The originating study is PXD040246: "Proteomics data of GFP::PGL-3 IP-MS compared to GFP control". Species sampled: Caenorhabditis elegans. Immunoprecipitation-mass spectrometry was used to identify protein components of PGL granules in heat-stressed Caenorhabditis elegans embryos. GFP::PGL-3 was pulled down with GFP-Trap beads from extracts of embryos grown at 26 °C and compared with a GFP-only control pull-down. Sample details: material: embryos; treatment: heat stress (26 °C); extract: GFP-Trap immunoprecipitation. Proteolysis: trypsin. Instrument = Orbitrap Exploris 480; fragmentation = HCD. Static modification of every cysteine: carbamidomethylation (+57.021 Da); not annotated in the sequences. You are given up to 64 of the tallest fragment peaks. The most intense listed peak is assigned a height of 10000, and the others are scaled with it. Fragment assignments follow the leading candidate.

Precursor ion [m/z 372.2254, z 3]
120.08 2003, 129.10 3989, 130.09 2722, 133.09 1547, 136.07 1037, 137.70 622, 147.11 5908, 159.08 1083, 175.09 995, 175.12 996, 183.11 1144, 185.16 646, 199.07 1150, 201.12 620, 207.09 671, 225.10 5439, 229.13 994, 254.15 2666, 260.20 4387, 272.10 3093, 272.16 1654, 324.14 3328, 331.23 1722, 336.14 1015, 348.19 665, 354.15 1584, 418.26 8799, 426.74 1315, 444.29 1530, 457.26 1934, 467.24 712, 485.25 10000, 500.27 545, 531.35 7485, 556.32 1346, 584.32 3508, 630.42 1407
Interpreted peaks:
147.11,y1 +K
260.20,y2 +L
331.23,y3 +A
418.26,y4 +S
531.35,y5 +L
630.42,y6 +V
225.10,b2 +HS
485.25,b4 +FL
584.32,b5 +V
129.10,y1-H2O
130.09,y1-NH3
201.12,y4-NH3 2+
207.09,b2-H2O
354.15,b3-H2O
467.24,b4-H2O
457.26,a4
159.08,int. SA
254.15,int. LSA-H2O
272.16,int. LSA
348.19,int. SFL
120.08,immonium F
Potential peptides:
1. HSFLVLSALK, probability 0.99
Theoretical neutral mass: 1113.6546 Da
Error: -0.2 ppm
Bond coverage: 7 of 9
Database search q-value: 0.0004
Protein: Serine/threonine-protein phosphatase 4 regulatory subunit 3-like central domain-containing protein (smk-1, H2KYN6)
Taxon: Caenorhabditis elegans